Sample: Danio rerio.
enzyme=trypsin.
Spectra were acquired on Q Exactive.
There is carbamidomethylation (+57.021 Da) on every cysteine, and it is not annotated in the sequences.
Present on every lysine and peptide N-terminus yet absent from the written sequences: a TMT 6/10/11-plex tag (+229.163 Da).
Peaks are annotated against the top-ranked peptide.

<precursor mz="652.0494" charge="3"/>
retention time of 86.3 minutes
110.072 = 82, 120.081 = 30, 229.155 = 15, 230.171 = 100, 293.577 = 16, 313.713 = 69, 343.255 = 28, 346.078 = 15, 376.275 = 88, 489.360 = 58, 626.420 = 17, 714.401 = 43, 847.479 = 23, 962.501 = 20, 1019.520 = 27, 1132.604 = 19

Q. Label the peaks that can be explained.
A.
376.275,y1 +K
489.360,y2 +I
626.420,y3 +H
313.713,y3²⁺
343.255,b1 +I
847.479,b5
962.501,b6 +N(+0.98)
1019.520,b7 +G
1132.604,b8 +L
110.072,immonium H
120.081,immonium F
230.171,intact tag

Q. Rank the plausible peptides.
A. IFLEDN(+0.98)GLPVHIK
Confidence: high

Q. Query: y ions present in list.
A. y1, y2 and y3.

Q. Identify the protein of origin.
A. Cytochrome c oxidase subunit 7A1, mitochondrial (cox7a1, Q08CE7), residues 32 to 44.

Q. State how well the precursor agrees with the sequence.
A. A theoretical m/z of 652.0520 puts the error at -3.9 ppm.

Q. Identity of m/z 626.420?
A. It is y3 at m/z 626.420: the last 3 residues (HIK), charge 1+.